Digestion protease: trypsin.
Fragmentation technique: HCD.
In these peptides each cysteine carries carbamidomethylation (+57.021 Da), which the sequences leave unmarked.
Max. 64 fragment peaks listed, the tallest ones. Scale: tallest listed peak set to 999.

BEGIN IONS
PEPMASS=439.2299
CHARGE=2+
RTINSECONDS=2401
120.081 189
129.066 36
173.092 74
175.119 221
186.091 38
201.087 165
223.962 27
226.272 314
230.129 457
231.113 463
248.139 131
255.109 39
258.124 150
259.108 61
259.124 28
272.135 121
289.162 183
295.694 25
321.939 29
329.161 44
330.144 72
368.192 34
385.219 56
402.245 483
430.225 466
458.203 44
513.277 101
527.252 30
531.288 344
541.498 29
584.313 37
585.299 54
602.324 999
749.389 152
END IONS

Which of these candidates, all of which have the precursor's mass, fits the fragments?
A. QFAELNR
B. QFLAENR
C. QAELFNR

A, i.e. QFAELNR.

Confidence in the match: firm, 99%
What each peak is: 120.08 = immonium F, 173.09 = int. AE-CO, 175.12 = y(1), 201.09 = int. AE, 248.14 = a(2), 258.12 = b(2)-H2O, 259.11 = b(2)-NH3, 272.14 = y(2)-NH3, 289.16 = y(2), 329.16 = b(3)-H2O, 330.14 = b(3)-NH3, 385.22 = y(3)-NH3, 402.25 = y(3), 430.23 = prec-H2O^2+, 458.20 = b(4)-H2O, 513.28 = y(4)-H2O, 531.29 = y(4), 584.31 = y(5)-H2O, 585.30 = y(5)-NH3, 602.32 = y(5), 749.39 = y(6)